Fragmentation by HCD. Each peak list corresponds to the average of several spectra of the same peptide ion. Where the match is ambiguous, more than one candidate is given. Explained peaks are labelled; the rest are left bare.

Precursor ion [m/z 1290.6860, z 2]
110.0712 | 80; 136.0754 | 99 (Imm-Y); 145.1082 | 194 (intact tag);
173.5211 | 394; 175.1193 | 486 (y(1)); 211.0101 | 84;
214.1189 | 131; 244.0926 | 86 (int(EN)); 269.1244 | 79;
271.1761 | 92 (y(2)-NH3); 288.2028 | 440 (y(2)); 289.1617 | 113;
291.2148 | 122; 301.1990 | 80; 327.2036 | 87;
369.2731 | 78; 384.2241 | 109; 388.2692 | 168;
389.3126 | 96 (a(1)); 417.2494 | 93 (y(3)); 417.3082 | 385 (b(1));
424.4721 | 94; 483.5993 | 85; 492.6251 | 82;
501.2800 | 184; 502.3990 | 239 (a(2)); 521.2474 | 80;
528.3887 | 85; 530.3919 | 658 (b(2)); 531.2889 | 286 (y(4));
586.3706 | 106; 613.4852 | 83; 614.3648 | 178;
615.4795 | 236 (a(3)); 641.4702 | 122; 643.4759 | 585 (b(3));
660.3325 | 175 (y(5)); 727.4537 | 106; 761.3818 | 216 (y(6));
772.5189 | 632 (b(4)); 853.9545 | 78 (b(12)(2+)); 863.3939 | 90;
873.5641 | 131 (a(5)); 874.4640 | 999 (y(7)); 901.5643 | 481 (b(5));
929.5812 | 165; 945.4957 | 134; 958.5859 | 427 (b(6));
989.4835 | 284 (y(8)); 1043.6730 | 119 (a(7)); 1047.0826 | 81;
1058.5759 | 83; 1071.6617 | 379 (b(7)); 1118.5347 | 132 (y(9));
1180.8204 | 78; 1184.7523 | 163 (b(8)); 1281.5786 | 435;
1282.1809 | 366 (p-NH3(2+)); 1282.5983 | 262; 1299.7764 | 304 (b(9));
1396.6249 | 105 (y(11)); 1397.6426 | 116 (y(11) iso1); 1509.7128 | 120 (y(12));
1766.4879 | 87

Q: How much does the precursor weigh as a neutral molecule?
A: Mass (neutral) 2579.357 Da, computed as (m/z − 1.00728) × 2.

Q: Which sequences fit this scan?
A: [iTRAQ4plex]-K[iTRAQ4plex]LIEEGILDYEDLTENELR (prob. 0.99)

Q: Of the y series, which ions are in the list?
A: y1, y2, y3, y4, y5, y6, y7, y8, y9, y11 and y12.